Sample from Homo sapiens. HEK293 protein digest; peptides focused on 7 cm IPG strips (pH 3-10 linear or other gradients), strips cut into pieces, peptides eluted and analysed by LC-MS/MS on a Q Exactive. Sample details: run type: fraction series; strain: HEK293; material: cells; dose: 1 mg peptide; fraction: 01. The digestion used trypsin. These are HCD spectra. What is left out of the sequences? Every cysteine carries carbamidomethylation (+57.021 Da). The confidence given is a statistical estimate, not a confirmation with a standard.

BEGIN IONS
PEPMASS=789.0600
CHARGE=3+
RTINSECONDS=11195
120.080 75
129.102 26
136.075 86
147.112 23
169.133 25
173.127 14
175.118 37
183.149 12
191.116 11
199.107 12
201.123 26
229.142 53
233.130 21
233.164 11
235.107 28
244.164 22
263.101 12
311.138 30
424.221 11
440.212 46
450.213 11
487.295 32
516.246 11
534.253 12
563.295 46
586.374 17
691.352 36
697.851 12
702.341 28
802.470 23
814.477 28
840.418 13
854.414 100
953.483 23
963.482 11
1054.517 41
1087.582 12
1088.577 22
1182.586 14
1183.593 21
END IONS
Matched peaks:
175.118 y1 +R
450.213 y4 +MSG
563.295 y5 +L
691.352 y6 +Q
854.414 y7 +Y
953.483 y8 +V
1182.586 y10 +QT
534.253 b5
1183.593 b11
516.246 b5-H2O
840.418 b8-H2O
191.116 a2
173.127 int(SL-CO)
201.123 int(SL)
440.212 int(PIND)
120.080 imm F
136.075 imm Y
Top hit: FAN(deam)SLPINDPLQTVYQLMSGR (confidence 0.90)
Calculated monoisotopic mass: 2364.1784 Da | Mass error: -8.5 ppm | Share of listed intensity explained: 53% | From protein: Protein transport protein Sec16A (SEC16A, O15027) | Residues: 1665-1685 | Taxon: Homo sapiens | Measured neutral mass: 2364.158 Da | Order not fixed by the main ion series: F1-L5, P6-L11, Q12-T13, M18-G20